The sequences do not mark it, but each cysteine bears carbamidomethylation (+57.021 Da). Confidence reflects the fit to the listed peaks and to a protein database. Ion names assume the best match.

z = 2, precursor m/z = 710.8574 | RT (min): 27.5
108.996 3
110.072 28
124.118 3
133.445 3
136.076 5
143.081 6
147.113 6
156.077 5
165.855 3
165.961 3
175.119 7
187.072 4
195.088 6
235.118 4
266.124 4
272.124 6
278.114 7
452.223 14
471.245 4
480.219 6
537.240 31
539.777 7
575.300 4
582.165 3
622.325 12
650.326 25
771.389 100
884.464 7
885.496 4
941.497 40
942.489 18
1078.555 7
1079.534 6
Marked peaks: 175.119 y1 +R, 771.389 y6, 884.464 y7 +I, 941.497 y8 +G, 471.245 y8++, 1078.555 y9 +H, 539.777 y9++, 575.300 y10++ +A, 143.081 b2 +AA, 272.124 b3 +E, 480.219 b5 +AH, 537.240 b6 +G, 650.326 b7 +I, 452.223 a5, 195.088 HG internal, 235.118 PH internal, 266.124 AHG internal, 110.072 Imm-H
What it could be:
1. AAEAHGIPHTFNR, secure
Elemental formula: C62H93N21O18; Calculated monoisotopic mass: 1419.7007 Da; Precursor error: -0.4 ppm; Matched intensity: 78%; Bonds covered: 7 of 12; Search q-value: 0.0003; Protein: Glutamate-1-semialdehyde 2,1-aminomutase (hemL, A0AAP7N5G2); Position in protein: 340-352; Neutral mass: 1419.700 Da; Order not fixed by the main ion series: P8-N12

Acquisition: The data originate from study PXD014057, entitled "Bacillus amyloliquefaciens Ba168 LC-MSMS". This sample is of Bacillus amyloliquefaciens origin. Sample conditions: strain: Ba168 (CGMCC 6462); material: culture supernatant proteins; medium: inorganic nitrogen medium (glucose, ammonium sulfate); time: 72 h; extract: ammonium sulfate precipitate, tryptic digest. Enzyme used for proteolysis: trypsin. Run on Q Exactive.